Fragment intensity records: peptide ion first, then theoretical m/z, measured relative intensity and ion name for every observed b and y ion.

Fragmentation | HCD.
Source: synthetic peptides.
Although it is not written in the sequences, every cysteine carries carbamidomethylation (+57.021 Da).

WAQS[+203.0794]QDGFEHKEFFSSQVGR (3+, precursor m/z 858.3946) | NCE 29
175.1190  120 <y1>
232.1404  150 <y2>
258.1237  590 <b2>
386.1823  540 <b3>
459.2674  120 <y4>
546.2994  180 <y5>
592.8066  140 <y10(2+)>
633.3315  620 <y6>
661.3360  350 <y11(2+)>
780.3999  600 <y7>
827.9023  1000 <y14(2+)>
885.4157  670 <y15(2+)>
927.4683  710 <y8>
949.4450  440 <y16(2+)>
1056.5109  800 <y9>
1158.5300  170 <y18(2+)>
1184.6058  440 <y10>
1321.6648  360 <y11>
1654.7972  380 <y14>

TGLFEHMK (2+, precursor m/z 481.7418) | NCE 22
147.1128  150 <y1>
159.0764  270 <b2>
272.1605  360 <b3>
278.1533  180 <y2>
402.7073  510 <y6(2+)>
415.2122  130 <y3>
419.2289  20 <b4>
431.2180  330 <y7(2+)>
544.2548  230 <y4>
548.2715  20 <b5>
685.3304  90 <b6>
691.3232  1000 <y5>
804.4073  340 <y6>
816.3709  110 <b7>
861.4287  160 <y7>

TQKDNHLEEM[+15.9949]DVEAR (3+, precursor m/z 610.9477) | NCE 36
175.1190  392 <y1>
230.1135  567 <b2>
246.1561  1000 <y2>
362.6723  144 <b6(2+)>
375.1987  402 <y3>
473.2354  52 <b4>
474.2671  773 <y4>
589.2940  412 <y5>
621.7746  52 <b10(2+)>
622.7824  52 <y10(2+)>
679.8039  124 <y11(2+)>
724.3373  299 <b6>
736.3294  196 <y6>
793.3436  52 <b13(2+)>
801.3649  969 <y13(2+)>
837.4213  41 <b7>
865.3720  289 <y7>
994.4146  474 <y8>
1107.4987  227 <y9>

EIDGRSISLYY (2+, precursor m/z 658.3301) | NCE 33
182.0812  420 <y1>
243.1339  30 <b2>
345.1445  450 <y2>
429.7194  20 <b8(2+)>
571.2834  50 <b5>
658.3155  60 <b6>
771.3995  90 <b7>
858.4316  400 <b8>
958.4993  70 <y8>
971.5156  1000 <b9>
1073.5262  270 <y9>
1134.5790  270 <b10>

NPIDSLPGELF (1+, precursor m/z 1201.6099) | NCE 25
212.1030  20 <b2>
325.1870  60 <b3>
440.2140  100 <b4>
527.2460  140 <b5>
562.2871  1000 <y5>
640.3301  320 <b6>
675.3712  100 <y6>
737.3828  20 <b7>
762.4033  20 <y7>
794.4043  10 <b8>
877.4302  20 <y8>
923.4469  120 <b9>
1036.5310  110 <b10>
1087.5670  40 <y10>

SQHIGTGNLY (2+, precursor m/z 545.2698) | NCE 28
182.0812  650 <y1>
216.0979  30 <b2>
295.1652  200 <y2>
353.1568  190 <b3>
398.1908  190 <b8(2+)>
409.2082  10 <y3>
454.7329  200 <b9(2+)>
466.2408  210 <b4>
523.2623  60 <b5>
624.3100  100 <b6>
681.3315  70 <b7>
737.3828  10 <y7>
795.3744  1000 <b8>
874.4418  30 <y8>
908.4584  430 <b9>

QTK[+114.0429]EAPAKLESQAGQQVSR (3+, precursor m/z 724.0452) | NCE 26
175.1190  50 <y1>
230.1135  60 <b2>
262.1510  100 <y2>
361.2194  70 <y3>
373.2012  30 <y7(2+)>
472.2514  110 <b3>
480.7465  50 <y9(2+)>
489.2780  120 <y4>
545.2678  20 <y10(2+)>
601.2940  30 <b4>
601.8098  30 <y11(2+)>
605.8250  70 <b10(2+)>
617.3365  80 <y5>
649.3409  80 <b11(2+)>
665.8573  110 <y12(2+)>
672.3311  70 <b5>
674.3580  710 <y6>
701.3759  40 <y13(2+)>
713.3702  110 <b12(2+)>
745.3951  580 <y7>
748.8888  80 <b13(2+)>
749.9023  1000 <y14(2+)>
769.3839  30 <b6>
777.3995  50 <b14(2+)>
785.4208  650 <y15(2+)>
840.4210  60 <b7>
841.4288  130 <b15(2+)>
849.9421  550 <y16(2+)>
873.4537  170 <y8>
954.9923  20 <b17(2+)>
960.4857  430 <y9>
971.0110  250 <y17(2+)>
1021.5349  40 <y18(2+)>
1089.5283  270 <y10>
1202.6124  90 <y11>

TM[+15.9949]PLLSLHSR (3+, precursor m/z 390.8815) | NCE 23
200.1086  20 <y3(2+)>
249.0903  180 <b2>
262.1510  30 <y2>
300.1666  10 <y5(2+)>
356.7086  50 <y6(2+)>
399.2099  80 <y3>
413.2507  50 <y7(2+)>
461.7771  1000 <y8(2+)>
512.2939  40 <y4>
535.2948  20 <y9(2+)>
599.3260  150 <y5>
712.4100  220 <y6>
825.4941  50 <y7>